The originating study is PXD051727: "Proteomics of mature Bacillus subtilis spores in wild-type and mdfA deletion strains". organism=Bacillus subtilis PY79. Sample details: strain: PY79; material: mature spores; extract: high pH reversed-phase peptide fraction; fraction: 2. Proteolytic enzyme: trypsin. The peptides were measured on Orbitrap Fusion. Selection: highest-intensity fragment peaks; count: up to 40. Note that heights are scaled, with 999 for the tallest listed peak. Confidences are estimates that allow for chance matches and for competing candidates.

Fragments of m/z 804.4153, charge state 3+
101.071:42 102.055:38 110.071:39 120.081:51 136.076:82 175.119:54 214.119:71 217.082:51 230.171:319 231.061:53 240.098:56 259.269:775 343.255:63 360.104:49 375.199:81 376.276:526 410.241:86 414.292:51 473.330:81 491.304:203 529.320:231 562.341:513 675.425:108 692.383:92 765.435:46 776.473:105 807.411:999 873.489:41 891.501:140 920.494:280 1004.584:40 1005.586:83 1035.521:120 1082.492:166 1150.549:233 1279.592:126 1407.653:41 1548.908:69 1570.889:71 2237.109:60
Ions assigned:
mz,ion
376.276,y1 +K[+229.1629]
491.304,y2 +D
562.341,y3 +A
675.425,y4 +I
776.473,y5 +T
891.501,y6 +D
1004.584,y7 +L
343.255,b1 +[+229.1629]-L
414.292,b2 +A
529.320,b3 +D
692.383,b4 +Y
807.411,b5 +D
920.494,b6 +I
1035.521,b7 +N[+0.9840]
1150.549,b8 +D
1279.592,b9 +E
1407.653,b10 +Q
873.489,y6-H2O
217.082,DT internal
231.061,N[+0.9840]D internal
360.104,N[+0.9840]DE internal
101.071,immonium Q
102.055,immonium E
136.076,immonium Y
230.171,tag ion
Rank 1: [+229.1629]-LADYDIN[+0.9840]DEQLDTIADK[+229.1629] (very strong, 99%)
Mods: a TMT 6/10/11-plex tag on the N-terminus, deamidation on N7 and a TMT 6/10/11-plex tag on K17 | Molecular formula: C99[13C]8H169N21[15N]2O39 | Monoisotopic mass: 2410.2157 Da | Explained intensity: 72% | Cleavages seen: 16 of 16 | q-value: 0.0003 | Source protein: Probable NADH-dependent butanol dehydrogenase 1 (yugJ, O05239) | Location: 345-361 | Species: Bacillus subtilis